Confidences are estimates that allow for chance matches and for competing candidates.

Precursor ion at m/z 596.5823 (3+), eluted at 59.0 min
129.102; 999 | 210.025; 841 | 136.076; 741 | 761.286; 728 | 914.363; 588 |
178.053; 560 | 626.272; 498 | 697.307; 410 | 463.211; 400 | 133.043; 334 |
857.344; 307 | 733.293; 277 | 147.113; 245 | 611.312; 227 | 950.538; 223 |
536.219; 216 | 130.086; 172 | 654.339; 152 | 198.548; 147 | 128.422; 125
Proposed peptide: REEC(cam)GELGC(cam)AYC(cam)GAR
Assignment confidence: very likely
Modifications: carbamidomethylation on C4, carbamidomethylation on C9 and carbamidomethylation on C12; Calculated mass: 1786.7185 Da; Error: +3.7 ppm; Share of listed intensity explained: 52%; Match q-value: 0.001
Assignments: 133.04 -> imm(C(cam)), 136.08 -> imm(Y), 463.21 -> y4, 626.27 -> y5, 697.31 -> y6, 733.29 -> a6, 761.29 -> b6, 857.34 -> y7, 914.36 -> y8

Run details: Species listed for the study: Leishmania tarentolae and Trypanosoma cruzi cruzi. Cryo-EM study of mitoribosomes purified from the kinetoplastid parasites Leishmania tarentolae and Trypanosoma cruzi. Proteomics of the purified mitoribosome samples identifies their protein composition. The two species are analysed separately, without a treatment comparison. The protein sample was treated with trypsin for digestion. The instrument used was Q Exactive.